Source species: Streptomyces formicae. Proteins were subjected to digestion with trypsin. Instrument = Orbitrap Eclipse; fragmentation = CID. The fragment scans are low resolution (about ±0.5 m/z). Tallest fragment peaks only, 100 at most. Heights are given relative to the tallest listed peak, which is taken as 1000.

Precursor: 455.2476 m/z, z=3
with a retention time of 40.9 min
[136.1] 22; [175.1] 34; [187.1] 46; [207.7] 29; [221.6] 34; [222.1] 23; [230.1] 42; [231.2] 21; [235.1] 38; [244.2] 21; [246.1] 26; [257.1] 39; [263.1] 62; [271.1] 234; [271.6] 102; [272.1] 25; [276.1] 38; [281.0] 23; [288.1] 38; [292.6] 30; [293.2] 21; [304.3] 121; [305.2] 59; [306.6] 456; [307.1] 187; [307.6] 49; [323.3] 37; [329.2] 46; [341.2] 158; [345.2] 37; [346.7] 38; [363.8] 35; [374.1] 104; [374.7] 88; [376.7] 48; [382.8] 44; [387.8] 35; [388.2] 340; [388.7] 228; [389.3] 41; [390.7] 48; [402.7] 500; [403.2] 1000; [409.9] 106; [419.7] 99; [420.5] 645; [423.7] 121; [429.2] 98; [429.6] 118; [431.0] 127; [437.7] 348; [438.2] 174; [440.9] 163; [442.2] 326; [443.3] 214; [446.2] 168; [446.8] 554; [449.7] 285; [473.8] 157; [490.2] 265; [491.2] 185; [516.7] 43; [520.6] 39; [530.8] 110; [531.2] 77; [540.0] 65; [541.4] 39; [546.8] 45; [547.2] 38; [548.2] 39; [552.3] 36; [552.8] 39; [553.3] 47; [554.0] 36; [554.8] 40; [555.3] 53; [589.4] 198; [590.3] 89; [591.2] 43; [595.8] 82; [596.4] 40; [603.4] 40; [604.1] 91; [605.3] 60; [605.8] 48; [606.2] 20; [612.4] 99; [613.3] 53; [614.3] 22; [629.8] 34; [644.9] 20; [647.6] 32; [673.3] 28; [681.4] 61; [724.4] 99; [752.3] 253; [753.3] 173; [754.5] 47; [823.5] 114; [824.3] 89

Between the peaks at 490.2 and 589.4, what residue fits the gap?
Peak-to-peak difference 99.2; matches valine (V), residue mass 99.1.

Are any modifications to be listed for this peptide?
Yes; a TMTpro tag on the N-terminus.

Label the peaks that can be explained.
y7-H2O++ = 403.2 | b3++ = 306.6 | b5++ = 437.7 | b4++ = 388.2 | b1 = 442.2 | y4 = 490.2 | y6 = 752.3 | b2++ = 271.1 | y5 = 589.4 | y2 = 304.3 | y7 = 823.5 | b7++ = 530.8 | b3 = 612.4 | y5 isotope = 590.3 | b8++ = 595.8 | y6++ = 376.7 | y1 = 175.1 | imm. Y = 136.1

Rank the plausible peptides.
#1 [+304.2071]-HVAYVGEER [almost certain, 99%]

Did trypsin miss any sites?
Missed sites: 0.

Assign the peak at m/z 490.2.
The peak at m/z 490.2 is y4: the last 4 residues (GEER), charge 1+.

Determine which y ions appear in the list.
y1, y2, y4, y5, y6 and y7.

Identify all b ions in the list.
b1, b2, b3, b4, b5, b7 and b8.